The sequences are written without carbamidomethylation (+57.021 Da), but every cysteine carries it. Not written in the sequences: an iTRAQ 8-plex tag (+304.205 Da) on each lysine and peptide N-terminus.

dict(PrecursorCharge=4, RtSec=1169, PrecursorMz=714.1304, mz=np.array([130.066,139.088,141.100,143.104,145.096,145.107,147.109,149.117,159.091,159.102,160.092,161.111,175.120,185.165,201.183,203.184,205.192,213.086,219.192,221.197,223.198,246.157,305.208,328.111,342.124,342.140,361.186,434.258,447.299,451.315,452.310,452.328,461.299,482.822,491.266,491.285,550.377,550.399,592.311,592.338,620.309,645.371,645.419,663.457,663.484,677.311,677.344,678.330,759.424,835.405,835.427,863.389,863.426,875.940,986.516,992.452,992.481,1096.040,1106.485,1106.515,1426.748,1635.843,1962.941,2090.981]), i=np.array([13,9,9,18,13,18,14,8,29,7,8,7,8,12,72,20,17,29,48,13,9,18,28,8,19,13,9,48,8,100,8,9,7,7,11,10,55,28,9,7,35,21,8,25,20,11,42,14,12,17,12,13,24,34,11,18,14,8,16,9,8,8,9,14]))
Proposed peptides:
#1 EGEGWENPKDPDEVLVK [99%]
Elemental formula: C106[13C]21H201N30[15N]3O40; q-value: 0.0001; Neutral mass: 2852.492 Da; Residues the ladder does not order: P8-K9, P11-D12, E13-V14
Matched peaks:
| m/z | ion |
|---|---|
| 451.315 | y1 |
| 550.377 | y2 |
| 434.258 | b1 |
| 677.344 | b4 |
| 620.309 | b3 |
| 875.940 | b10(2+) |
| 159.091 | immonium W |
| 305.208 | intact tag |
| 663.457 | y3 |
| 863.426 | b5 |
| 992.452 | b6 |
| 759.424 | int. NPKD |
| 491.285 | b2 |
| 1962.941 | b12 |
| 1106.515 | b7 |
| 592.311 | a3 |
| 1096.040 | b14(2+) |
| 1635.843 | b9 |
| 328.111 | int. DPD |

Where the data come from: Material from Arachis hypogaea was analysed. Sample details: run type: fraction series; material: shell; extract: high-pH reversed-phase peptide fraction; itraq channels: mixed treatment conditions. Proteins were cut into peptides with trypsin. The experiment used TripleTOF 5600 as its mass spectrometer.